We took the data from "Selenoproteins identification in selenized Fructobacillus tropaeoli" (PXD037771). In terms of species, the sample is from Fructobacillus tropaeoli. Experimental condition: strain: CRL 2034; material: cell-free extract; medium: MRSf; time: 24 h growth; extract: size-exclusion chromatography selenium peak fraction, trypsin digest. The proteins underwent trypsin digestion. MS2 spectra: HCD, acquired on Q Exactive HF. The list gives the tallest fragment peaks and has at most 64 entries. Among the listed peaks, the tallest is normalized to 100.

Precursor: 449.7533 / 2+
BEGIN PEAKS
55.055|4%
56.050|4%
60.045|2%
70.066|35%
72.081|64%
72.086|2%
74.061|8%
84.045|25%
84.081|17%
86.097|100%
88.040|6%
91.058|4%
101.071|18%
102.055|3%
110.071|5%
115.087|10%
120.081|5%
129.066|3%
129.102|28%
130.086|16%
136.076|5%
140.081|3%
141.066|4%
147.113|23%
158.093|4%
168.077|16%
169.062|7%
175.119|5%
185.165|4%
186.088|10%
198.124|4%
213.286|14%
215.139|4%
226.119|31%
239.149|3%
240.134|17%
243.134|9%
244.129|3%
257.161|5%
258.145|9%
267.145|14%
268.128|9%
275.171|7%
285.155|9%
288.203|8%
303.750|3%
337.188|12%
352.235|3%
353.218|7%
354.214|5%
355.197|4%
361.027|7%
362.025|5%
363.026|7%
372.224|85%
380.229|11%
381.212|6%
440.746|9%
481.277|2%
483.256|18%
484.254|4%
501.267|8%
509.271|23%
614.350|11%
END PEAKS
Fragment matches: 147.11 -> y1; 275.17 -> y2; 372.22 -> y3; 501.27 -> y4; 614.35 -> y5; 186.09 -> b2; 285.16 -> b3; 129.10 -> y1-H2O; 130.09 -> y1-NH3; 258.15 -> y2-NH3; 354.21 -> y3-H2O; 355.20 -> y3-NH3; 483.26 -> y4-H2O; 168.08 -> b2-H2O; 169.06 -> b2-NH3; 267.15 -> b3-H2O; 268.13 -> b3-NH3; 380.23 -> b4-H2O; 381.21 -> b4-NH3; 509.27 -> b5-H2O; 101.07 -> a1; 158.09 -> a2; 257.16 -> a3; 440.75 -> precursor-H2O++; 198.12 -> PQ-CO internal; 215.14 -> LE-CO internal; 226.12 -> PQ internal; 243.13 -> LE internal; 70.07 -> imm P; 72.08 -> imm V; 84.05 -> imm E-H2O; 84.08 -> imm K-NH3; 86.10 -> imm L/I; 102.06 -> imm E
Top hit: QGVLEPQK
ID confidence: confident
Formula: C39H67N11O13 | Theoretical neutral mass: 897.4920 Da | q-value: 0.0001 | From protein: Probable potassium transport system protein Kup (kup, A0A3F3H1F0) | Residues: 570-577 | Species: Fructobacillus tropaeoli | Neutral mass: 897.492 Da | Order taken from the database: Q1-G2